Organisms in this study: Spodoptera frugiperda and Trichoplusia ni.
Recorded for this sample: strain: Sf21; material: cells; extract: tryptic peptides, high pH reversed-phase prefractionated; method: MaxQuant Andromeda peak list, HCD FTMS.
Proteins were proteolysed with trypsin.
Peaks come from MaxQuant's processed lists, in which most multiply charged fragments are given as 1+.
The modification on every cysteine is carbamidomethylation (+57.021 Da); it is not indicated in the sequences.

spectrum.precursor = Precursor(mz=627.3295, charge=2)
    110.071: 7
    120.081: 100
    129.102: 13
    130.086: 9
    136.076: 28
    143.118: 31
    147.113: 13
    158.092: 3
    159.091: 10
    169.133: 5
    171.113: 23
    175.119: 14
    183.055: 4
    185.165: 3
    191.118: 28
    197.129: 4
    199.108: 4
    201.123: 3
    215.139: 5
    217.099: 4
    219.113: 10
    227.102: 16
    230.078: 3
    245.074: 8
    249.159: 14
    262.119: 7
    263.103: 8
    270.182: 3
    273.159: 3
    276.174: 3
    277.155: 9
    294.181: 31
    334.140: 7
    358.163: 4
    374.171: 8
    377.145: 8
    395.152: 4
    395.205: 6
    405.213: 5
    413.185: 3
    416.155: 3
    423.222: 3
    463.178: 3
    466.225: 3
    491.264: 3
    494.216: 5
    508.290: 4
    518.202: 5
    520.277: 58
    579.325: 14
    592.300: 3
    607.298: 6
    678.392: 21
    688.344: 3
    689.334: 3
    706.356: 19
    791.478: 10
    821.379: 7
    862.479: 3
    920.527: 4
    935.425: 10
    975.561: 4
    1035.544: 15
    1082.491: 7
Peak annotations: 175.119 [y1 +R] | 395.205 [y3 +GY] | 508.290 [y4 +L] | 579.325 [y5 +A] | 678.392 [y6 +V] | 791.478 [y7 +I] | 920.527 [y8 +E] | 1035.544 [y9 +D] | 219.113 [b2 +AF] | 334.140 [b3 +D] | 463.178 [b4 +E] | 158.092 [y1-NH3] | 491.264 [y4-NH3] | 191.118 [a2] | 358.163 [internal DEI] | 405.213 [internal ALGY] | 120.081 [immonium F] | 136.076 [immonium Y]
Top hit: AFDEIVALGYR (prob. 99%)
Calculated mass: 1252.6452 Da
Precursor mass error: -0.6 ppm
Bond coverage: 8 of 10
Neutral mass: 1252.644 Da
Specificity: one end was not made by the enzyme
Stretches of unproven order: A1-F2, G9-Y10